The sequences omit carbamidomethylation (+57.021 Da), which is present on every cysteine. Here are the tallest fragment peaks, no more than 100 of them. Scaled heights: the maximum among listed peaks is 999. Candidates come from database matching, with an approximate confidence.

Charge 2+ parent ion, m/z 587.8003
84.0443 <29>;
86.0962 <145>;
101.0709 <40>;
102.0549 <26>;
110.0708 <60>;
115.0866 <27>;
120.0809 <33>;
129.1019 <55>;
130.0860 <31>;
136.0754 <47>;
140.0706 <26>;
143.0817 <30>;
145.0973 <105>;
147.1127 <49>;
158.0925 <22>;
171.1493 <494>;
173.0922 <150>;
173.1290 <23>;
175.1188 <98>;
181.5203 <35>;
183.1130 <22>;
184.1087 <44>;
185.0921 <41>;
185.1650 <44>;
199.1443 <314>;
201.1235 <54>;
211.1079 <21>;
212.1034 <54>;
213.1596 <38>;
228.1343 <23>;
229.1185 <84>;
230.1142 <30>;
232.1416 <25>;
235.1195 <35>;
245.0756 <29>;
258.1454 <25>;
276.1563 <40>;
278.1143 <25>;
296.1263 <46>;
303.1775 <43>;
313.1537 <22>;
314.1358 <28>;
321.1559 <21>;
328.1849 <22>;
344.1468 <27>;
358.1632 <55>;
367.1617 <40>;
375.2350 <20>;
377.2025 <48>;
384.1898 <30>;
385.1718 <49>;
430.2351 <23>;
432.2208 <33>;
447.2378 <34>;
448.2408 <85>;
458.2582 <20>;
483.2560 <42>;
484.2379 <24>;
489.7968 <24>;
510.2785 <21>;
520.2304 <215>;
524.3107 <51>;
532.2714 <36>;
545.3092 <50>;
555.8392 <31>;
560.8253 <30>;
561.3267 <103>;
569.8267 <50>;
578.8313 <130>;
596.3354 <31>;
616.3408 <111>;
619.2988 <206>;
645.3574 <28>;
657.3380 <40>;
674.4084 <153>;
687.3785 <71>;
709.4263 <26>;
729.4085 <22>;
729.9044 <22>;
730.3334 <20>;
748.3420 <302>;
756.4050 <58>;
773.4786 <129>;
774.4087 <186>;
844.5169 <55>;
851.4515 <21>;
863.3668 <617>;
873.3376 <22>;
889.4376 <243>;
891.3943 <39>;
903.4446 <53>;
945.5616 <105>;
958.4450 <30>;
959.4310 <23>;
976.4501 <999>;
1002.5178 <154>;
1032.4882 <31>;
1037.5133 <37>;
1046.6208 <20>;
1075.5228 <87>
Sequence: VVLDEVCQGR
Match probability: 99%
Alternative assignments: none close
Modified residues: only the fixed ones
Monoisotopic mass: 1173.5812 Da
Precursor error: +4.1 ppm
Bond coverage: 8 of 9
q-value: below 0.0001
Protein's organism: Toxoplasma gondii
Residues the ladder does not order: C7-Q8
Fragment assignments:
175.12 → y1 +R
232.14 → y2 +G
520.23 → y4 +CQ
619.30 → y5 +V
748.34 → y6 +E
863.37 → y7 +D
976.45 → y8 +L
1075.52 → y9 +V
199.14 → b2 +VV
158.09 → y1-NH3
730.33 → y6-H2O
958.45 → y8-H2O
959.43 → y8-NH3
171.15 → a2
185.17 → internal VL-CO
201.12 → internal LD-CO
213.16 → internal VL
229.12 → internal LD
245.08 → internal DE
328.18 → internal VLD
344.15 → internal DEV
358.16 → internal LDE
84.04 → E-H2O immonium
86.10 → L/I immonium
101.07 → Q immonium
102.05 → E immonium
Apparently also in the isolation window: TALDSAALEQR, charge 2, m/z 587.81; its peaks: b2 173.09, y2 303.18, y3 432.22, y5 616.34, y6 687.38, y7 774.41, y8 889.44, y9 1002.52

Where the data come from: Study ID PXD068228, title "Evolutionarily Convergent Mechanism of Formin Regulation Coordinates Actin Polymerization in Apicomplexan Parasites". Derived from Toxoplasma gondii ME49. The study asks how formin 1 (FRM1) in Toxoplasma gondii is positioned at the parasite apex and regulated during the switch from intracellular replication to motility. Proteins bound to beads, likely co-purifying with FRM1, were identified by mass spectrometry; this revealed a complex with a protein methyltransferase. The sample: strain: ME49; extract: in-gel tryptic digest. The peptides come from proteins digested with trypsin. The mass spectrometer used for acquisition was Orbitrap Eclipse.